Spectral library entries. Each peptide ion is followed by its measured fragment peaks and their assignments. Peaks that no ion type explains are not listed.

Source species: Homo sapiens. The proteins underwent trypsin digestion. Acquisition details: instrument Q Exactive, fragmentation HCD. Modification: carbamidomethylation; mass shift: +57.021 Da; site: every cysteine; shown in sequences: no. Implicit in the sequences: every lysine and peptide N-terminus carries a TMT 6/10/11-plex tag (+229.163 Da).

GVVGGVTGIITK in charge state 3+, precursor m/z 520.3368
	(215.1393, 32) (internal IT)
	(230.1703, 295) (whole tag)
	(287.1916, 59) (b1+)
	(358.2652, 97) (a2+)
	(376.2758, 508) (y1+)
	(386.2601, 215) (b2+)
	(459.3129, 33) (y2-H2O+)
	(477.3237, 1000) (y2+)
	(485.3288, 189) (b3+)
	(542.3502, 198) (b4+)
	(571.3770, 50) (a5+)
	(590.4079, 484) (y3+)
	(599.3718, 712) (b5+)
	(670.4456, 165) (a6+)
	(698.4404, 233) (b6+)
	(703.4930, 36) (y4+)
	(760.5126, 64) (y5+)
	(799.4881, 126) (b7+)
	(838.4997, 65) (b8-H2O+)
	(856.5098, 405) (b8+)
	(941.5994, 39) (a9+)
	(969.5932, 58) (b9+)
Estimated probability: 0.99